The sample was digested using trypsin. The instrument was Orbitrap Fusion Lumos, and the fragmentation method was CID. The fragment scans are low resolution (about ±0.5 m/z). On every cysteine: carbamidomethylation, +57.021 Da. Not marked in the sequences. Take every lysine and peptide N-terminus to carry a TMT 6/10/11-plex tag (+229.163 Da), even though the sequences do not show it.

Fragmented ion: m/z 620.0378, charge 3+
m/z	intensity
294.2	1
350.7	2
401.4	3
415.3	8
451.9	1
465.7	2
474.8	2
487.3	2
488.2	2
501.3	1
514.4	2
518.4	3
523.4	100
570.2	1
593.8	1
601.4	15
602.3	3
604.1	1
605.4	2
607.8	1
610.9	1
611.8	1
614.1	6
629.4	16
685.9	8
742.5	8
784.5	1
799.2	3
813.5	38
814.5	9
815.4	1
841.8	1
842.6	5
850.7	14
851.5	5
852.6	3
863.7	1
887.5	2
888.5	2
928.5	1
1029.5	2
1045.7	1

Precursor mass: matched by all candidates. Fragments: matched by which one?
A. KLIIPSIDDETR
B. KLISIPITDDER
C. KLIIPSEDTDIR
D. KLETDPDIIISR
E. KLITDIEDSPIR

D: KLETDPDIIISR.

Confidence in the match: secure, 99%
Assigned peaks: 415.3 b3²⁺ | 465.7 b4²⁺ | 523.4 b5²⁺ | 601.4 y5 | 602.3 y5 iso1 | 614.1 p-H2O³⁺ | 629.4 b7²⁺ | 685.9 b8²⁺ | 742.5 b9²⁺ | 799.2 b10²⁺ | 813.5 y7 | 814.5 y7 iso1 | 842.6 b11²⁺ | 1029.5 y9